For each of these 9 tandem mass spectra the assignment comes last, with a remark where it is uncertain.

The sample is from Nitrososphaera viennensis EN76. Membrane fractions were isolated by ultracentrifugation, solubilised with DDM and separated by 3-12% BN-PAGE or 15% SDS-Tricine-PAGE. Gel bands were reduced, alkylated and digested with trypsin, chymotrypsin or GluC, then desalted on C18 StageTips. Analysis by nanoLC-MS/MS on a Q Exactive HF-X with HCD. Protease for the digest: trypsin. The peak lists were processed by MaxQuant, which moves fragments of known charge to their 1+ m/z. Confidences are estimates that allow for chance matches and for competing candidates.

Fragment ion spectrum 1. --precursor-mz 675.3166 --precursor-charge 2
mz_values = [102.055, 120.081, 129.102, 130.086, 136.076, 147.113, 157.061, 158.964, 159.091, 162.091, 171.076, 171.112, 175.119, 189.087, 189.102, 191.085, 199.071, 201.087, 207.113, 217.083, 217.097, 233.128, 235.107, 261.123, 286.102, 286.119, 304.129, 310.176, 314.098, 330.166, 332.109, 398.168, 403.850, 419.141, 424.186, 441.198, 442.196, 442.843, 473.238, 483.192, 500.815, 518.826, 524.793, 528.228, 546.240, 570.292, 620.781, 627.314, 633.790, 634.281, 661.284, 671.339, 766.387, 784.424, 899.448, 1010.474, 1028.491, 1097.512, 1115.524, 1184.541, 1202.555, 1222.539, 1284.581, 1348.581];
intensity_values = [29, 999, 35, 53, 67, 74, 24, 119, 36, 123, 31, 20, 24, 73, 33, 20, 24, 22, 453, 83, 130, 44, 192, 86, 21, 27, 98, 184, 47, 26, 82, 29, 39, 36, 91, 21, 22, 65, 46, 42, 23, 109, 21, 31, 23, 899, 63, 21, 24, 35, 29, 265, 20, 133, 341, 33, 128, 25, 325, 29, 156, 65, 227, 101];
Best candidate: FSSEDLTPYYK
Probability correct: 99%
Peak labels:
102.055: imm E
120.081: imm F
129.102: y1-H2O
130.086: y1-NH3
136.076: imm Y
147.113: y1
189.087: int. SE-CO
199.071: int. SE-H2O
207.113: a2
217.083: int. SE
217.097: b2-H2O
233.128: int. PY-CO
235.107: b2
261.123: int. PY
304.129: b3-H2O
310.176: y2
314.098: int. SED-H2O
330.166: int. DLT
332.109: int. SED
419.141: int. SSED
424.186: int. PYY
473.238: y3
570.292: y4
661.284: b6-H2O
671.339: y5
784.424: y6
899.448: y7
1010.474: y8-H2O
1028.491: y8
1097.512: y9-H2O
1115.524: y9
1184.541: y10-H2O
1202.555: y10

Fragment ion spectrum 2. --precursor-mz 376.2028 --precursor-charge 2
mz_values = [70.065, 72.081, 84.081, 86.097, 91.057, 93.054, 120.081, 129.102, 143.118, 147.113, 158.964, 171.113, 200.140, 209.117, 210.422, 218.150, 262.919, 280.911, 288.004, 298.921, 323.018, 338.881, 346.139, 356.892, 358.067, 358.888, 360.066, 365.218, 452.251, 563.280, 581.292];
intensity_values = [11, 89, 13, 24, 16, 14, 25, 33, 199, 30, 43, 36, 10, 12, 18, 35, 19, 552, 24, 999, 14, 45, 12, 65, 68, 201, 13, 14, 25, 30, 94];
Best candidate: AVESFAK
Probability correct: 99%
Peak labels:
72.081: imm V
84.081: imm K-NH3
120.081: imm F
129.102: y1-H2O
143.118: a2
147.113: y1
171.113: b2
200.140: y2-H2O
218.150: y2
365.218: y3
452.251: y4
563.280: y5-H2O
581.292: y5

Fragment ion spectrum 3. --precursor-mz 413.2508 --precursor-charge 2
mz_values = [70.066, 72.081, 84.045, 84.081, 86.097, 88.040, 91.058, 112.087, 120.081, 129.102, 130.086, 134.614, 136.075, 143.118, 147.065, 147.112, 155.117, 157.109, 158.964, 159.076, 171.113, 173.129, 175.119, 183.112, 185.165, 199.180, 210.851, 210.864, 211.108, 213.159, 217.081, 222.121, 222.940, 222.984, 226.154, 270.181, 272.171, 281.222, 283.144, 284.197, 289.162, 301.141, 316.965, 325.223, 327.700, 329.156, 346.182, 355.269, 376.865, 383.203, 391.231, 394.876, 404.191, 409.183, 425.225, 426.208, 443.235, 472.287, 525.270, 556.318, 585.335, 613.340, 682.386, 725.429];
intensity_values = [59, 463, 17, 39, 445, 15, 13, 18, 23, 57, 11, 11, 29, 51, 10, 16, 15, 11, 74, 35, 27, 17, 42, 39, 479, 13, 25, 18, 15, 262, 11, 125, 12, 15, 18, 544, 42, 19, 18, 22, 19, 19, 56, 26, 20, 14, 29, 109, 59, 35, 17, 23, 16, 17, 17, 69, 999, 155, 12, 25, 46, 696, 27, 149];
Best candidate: VLGLPGGGR
Probability correct: 99%
Peak labels:
70.066: imm P
72.081: imm V
86.097: imm L/I
112.087: imm R-NH3
143.118: int. LG-CO
157.109: y1-H2O
171.113: int. LG
175.119: y1
185.165: a2
213.159: b2
222.121: y5^2+
270.181: b3
284.197: int. LGL
289.162: y3
329.156: y4-NH3
346.182: y4
426.208: y5-NH3
443.235: y5
556.318: y6
613.340: y7

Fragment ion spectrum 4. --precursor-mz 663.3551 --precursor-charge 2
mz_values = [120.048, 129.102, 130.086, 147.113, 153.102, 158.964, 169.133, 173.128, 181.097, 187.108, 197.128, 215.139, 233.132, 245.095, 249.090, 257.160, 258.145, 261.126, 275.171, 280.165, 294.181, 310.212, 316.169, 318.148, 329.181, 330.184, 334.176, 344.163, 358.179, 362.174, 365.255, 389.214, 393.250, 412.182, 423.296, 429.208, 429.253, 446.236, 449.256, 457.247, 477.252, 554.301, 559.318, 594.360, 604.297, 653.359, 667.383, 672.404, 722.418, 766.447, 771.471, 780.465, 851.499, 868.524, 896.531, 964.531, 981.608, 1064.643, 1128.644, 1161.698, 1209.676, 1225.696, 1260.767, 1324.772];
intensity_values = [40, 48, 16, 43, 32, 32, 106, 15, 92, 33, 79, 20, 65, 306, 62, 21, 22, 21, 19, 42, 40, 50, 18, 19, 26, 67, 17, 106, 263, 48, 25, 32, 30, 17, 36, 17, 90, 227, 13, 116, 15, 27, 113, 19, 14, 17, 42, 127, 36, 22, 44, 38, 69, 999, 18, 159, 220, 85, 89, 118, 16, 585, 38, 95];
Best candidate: M[Oxidation]TIPTIEYLTK
Probability correct: 90%
Peak labels:
120.048: a1
129.102: y1-H2O
130.086: y1-NH3
147.113: y1
249.090: b2
334.176: a3
344.163: b3-H2O
362.174: b3
964.531: y8

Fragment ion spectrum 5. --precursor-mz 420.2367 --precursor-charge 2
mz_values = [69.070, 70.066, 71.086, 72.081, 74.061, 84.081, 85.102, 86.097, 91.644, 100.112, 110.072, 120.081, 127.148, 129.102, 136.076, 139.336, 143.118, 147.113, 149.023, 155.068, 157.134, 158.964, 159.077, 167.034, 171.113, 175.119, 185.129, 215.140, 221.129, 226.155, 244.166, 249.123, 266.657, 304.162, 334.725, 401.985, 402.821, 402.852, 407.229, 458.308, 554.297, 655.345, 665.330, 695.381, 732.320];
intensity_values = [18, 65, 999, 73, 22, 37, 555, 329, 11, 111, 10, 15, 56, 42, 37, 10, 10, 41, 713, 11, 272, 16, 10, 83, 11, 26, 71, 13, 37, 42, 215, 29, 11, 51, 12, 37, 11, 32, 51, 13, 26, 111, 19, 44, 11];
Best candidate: ALTFYPK
Probability correct: 99%
Peak labels:
70.066: imm P
74.061: imm T
84.081: imm K-NH3
86.097: imm L/I
120.081: imm F
129.102: y1-H2O
136.076: imm Y
147.113: y1
157.134: a2
185.129: b2
226.155: y2-H2O
244.166: y2
407.229: y3
554.297: y4
655.345: y5

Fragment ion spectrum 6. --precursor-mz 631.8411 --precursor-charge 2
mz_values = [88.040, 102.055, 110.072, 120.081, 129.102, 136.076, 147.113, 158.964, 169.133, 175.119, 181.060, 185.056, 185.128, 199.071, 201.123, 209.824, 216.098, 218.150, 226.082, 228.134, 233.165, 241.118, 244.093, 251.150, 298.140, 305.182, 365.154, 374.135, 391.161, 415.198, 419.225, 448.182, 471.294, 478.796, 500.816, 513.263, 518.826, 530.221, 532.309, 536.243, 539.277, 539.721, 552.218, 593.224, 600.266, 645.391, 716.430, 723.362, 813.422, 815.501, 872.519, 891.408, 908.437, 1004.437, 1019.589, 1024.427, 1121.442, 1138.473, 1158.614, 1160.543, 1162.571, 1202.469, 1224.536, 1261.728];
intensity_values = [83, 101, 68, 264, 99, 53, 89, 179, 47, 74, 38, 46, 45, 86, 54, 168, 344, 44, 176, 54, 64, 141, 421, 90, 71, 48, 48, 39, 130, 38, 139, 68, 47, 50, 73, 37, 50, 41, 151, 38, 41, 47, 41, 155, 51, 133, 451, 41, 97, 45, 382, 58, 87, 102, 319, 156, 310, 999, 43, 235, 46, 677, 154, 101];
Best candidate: NEFGVAILNSAK
Probability correct: 99%
Peak labels:
102.055: imm E
120.081: imm F
129.102: y1-H2O
147.113: y1
201.123: y2-NH3
216.098: a2
218.150: y2
226.082: b2-H2O
228.134: int. GVA
244.093: b2
305.182: y3
374.135: b3-NH3
391.161: b3
419.225: y4
448.182: b4
530.221: b5-NH3
532.309: y5
645.391: y6
716.430: y7
815.501: y8
872.519: y9
1019.589: y10

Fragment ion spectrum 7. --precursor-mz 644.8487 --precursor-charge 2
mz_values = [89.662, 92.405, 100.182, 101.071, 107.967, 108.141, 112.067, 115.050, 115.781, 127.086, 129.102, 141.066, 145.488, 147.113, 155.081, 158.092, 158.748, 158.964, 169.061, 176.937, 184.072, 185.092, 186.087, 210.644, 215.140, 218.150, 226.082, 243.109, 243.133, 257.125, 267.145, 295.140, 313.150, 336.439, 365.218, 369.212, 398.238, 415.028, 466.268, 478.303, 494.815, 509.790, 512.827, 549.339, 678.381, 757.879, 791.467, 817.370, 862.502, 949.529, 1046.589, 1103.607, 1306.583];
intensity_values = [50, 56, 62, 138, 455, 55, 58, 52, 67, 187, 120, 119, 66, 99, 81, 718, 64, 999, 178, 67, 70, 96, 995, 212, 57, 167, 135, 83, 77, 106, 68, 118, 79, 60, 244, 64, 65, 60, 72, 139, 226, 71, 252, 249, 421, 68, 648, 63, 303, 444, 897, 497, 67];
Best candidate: NAM[Oxidation]RRLLENR
Probability correct: 60%
Peak labels:
158.092: a2
169.061: b2-NH3
186.087: b2
1103.607: y8

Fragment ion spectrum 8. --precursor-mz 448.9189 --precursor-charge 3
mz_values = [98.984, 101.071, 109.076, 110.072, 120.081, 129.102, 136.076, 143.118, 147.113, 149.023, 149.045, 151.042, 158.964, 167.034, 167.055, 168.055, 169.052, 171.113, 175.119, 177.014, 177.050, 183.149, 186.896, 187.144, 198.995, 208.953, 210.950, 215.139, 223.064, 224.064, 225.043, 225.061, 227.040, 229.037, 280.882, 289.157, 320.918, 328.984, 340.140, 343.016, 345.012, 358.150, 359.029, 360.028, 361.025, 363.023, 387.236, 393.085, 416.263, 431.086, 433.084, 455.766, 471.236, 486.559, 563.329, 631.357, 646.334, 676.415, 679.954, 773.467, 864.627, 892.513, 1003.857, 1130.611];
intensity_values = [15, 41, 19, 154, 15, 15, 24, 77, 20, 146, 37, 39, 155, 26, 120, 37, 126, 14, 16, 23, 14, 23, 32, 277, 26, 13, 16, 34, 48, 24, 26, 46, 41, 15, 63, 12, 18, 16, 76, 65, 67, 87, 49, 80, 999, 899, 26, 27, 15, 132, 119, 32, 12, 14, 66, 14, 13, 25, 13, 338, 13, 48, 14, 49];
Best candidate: TLGYHPLFALGR
Probability correct: 99%
Peak labels:
110.072: imm H
120.081: imm F
136.076: imm Y
175.119: y1
187.144: a2
215.139: b2
358.150: int. GYH
387.236: y7^2+
416.263: y4
455.766: y8^2+
471.236: int. LGYH
563.329: y5
676.415: y6
773.467: y7
1130.611: y10

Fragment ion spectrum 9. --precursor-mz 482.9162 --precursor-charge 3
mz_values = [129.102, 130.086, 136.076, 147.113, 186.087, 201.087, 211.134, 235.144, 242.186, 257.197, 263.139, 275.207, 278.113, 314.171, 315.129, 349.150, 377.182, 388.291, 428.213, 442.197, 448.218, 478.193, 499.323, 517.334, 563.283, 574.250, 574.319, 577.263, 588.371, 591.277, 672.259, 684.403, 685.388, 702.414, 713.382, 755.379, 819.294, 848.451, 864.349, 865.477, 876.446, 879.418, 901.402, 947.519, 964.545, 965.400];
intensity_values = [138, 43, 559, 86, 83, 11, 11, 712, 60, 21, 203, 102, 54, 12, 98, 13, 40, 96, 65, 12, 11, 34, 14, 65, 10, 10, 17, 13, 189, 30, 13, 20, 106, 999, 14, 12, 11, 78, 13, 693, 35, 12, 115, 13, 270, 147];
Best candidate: none found